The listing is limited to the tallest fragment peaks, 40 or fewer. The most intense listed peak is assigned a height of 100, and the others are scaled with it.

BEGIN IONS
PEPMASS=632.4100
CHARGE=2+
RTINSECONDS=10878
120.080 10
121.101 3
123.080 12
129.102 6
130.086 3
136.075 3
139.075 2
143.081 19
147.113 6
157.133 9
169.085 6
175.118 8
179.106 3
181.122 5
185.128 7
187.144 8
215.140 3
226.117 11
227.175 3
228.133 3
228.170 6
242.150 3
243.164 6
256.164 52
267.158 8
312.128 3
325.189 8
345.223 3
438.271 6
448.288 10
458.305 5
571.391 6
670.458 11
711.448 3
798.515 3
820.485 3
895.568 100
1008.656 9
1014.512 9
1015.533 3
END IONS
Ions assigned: 895.568 y(8), 256.164 b(2), 143.081 b(1), 670.458 y(6), 226.117 internal PQ, 448.288 y(8)++, 1008.656 y(9), 175.118 y(1), 325.189 internal PQV, 438.271 internal LPQV, 228.170 a(2), 571.391 y(5), 458.305 y(4), 798.515 y(7), 227.175 internal IL, 345.223 y(3), 228.133 internal QV
Putative peptide: [Carbamyl]-VILPQVLLGLR (99%)
Elemental formula: C59H106N16O14
Error: -1.6 ppm
Neutral mass: 1262.805 Da

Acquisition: This sample is of Homo sapiens origin. Sample conditions: run type: fraction series; strain: HEK293; material: cells; dose: 1 mg peptide; fraction: 04. The protease here was trypsin. Fragmentation was done with HCD.